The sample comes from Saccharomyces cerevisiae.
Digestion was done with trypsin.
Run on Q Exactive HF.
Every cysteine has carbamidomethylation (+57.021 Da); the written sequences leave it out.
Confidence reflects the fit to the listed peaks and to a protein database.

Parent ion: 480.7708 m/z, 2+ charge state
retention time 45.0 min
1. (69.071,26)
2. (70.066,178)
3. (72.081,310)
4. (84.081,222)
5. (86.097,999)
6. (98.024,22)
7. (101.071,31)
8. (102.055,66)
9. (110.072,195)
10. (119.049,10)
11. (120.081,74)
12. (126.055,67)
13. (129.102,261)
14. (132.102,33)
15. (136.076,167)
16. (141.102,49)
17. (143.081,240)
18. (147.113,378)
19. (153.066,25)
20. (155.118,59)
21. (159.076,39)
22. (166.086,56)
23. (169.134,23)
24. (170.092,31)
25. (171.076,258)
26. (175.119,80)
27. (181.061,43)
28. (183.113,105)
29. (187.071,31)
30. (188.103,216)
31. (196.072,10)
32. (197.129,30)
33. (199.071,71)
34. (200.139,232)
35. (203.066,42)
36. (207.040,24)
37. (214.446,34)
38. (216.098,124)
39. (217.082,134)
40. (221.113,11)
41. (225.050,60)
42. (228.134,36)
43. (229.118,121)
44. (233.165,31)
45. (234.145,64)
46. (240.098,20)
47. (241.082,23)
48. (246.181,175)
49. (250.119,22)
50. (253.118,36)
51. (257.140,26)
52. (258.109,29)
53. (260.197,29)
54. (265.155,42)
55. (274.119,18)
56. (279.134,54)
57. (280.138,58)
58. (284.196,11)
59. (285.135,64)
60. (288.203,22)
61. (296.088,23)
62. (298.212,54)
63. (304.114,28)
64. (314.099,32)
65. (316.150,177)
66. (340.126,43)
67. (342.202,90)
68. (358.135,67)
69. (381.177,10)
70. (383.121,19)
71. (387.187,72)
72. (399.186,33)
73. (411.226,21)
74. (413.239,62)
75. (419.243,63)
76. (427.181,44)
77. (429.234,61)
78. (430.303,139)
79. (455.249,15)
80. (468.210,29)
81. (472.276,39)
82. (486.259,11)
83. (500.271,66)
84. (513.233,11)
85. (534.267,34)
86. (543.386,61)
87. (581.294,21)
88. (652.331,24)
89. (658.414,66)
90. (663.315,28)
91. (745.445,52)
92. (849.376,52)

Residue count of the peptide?
Length: 9 residues.

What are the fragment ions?
147.113 → y1
246.181 → y2
430.303 → y4
543.386 → y5
658.414 → y6
745.445 → y7
216.098 → b2
129.102 → y1-H2O
199.071 → b2-NH3
513.233 → b5-H2O
188.103 → a2
284.196 → int. LAV
298.212 → int. ILA
304.114 → int. TSD
316.150 → int. SDI
342.202 → int. DIL
413.239 → int. DILA
429.234 → int. SDIL
72.081 → imm. V
84.081 → imm. K-NH3
86.097 → imm. L/I

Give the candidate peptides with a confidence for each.
NTSDILAVK
ID confidence: secure